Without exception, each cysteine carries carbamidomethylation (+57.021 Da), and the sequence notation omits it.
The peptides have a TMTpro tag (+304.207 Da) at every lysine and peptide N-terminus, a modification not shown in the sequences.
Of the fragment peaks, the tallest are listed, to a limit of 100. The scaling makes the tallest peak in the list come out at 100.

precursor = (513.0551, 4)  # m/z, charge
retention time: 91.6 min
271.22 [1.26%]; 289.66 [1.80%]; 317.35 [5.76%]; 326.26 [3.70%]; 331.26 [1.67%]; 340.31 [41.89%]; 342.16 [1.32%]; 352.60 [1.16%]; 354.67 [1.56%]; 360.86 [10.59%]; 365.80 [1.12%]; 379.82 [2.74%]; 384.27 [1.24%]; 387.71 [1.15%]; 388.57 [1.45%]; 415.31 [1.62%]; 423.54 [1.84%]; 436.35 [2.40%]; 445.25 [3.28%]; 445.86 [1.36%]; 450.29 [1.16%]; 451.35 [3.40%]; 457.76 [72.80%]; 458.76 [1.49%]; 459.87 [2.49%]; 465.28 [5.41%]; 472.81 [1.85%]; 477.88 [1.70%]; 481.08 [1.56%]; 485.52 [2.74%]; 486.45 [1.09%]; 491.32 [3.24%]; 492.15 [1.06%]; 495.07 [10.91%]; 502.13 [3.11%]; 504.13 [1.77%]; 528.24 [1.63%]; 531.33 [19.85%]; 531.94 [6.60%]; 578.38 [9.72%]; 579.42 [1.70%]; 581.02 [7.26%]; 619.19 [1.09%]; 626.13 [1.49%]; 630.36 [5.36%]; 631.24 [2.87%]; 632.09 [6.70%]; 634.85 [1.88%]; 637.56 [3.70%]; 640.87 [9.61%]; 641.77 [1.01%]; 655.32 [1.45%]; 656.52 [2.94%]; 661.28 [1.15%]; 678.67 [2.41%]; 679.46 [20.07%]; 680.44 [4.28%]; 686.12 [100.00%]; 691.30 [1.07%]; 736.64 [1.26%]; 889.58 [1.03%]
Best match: CLTPLVPEDLRK
Confidence: 0.99
Chemical formula: C79[13C]14H159N19[15N]4O25S
Monoisotopic mass: 2048.1949 Da
Mass error: -1.8 ppm
Matched intensity: 75%
Bonds covered: 8 of 11
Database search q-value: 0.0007
Measured neutral mass: 2048.191 Da
Assignments:
451.35,y1
360.86,y3^2
531.33,y6^2
581.02,y7^2
637.56,y8^2
686.12,y9^2
457.76,y9^3
465.28,b1
578.38,b2
679.46,b3
340.31,b3^2
495.07,b6^2
656.52,b9-18^2
579.42,b2+i
680.44,b3+i

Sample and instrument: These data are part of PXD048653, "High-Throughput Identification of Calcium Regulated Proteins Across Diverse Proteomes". The material is from Homo sapiens. Sample conditions: strain: HEK293T; material: cell lysate, soluble fraction after heating; treatment: thermal gradient 42-62 °C (PISA); fraction: 2. The sample was digested using trypsin. Instrument = Orbitrap Eclipse; fragmentation = CID. MS2 resolution: low (0.5 m/z tolerance).